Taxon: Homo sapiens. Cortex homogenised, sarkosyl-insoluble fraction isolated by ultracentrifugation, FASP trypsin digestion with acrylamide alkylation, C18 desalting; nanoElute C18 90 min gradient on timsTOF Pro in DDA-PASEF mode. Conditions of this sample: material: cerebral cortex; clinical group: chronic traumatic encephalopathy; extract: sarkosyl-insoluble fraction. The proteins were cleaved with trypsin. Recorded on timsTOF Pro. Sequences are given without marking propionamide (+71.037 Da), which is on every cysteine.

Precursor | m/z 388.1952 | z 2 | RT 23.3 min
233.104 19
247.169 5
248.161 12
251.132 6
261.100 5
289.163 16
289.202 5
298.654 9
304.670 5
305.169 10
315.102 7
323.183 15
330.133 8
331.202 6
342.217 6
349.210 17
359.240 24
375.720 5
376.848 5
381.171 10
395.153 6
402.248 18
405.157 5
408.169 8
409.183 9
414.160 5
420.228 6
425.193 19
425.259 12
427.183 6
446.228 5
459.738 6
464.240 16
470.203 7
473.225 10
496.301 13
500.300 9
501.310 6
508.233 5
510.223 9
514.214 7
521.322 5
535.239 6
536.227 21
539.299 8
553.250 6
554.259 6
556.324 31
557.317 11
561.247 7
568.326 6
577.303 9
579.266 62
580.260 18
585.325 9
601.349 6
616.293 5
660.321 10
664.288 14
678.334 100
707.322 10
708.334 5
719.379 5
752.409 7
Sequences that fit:
1. PVDDTTK [near certain, 99%]
PTMs: none
Chemical formula: C32H54N8O14
Theoretical neutral mass: 774.3759 Da
Error: -0.1 ppm
Matched intensity: 34%
Protein match: Adenylate kinase isoenzyme 5 (AK5, Q9Y6K8)
Precursor neutral mass: 774.376 Da
Termini: one end was not made by the enzyme
Peak labels: y2 = 248.161, internal VDD = 330.133, y3-18 = 331.202, y3 = 349.210, b4 = 427.183, y4-18 = 446.228, y4 = 464.240, b5-18 = 510.223, y5-18 = 561.247, y5 = 579.266, y6-18 = 660.321, y6 = 678.334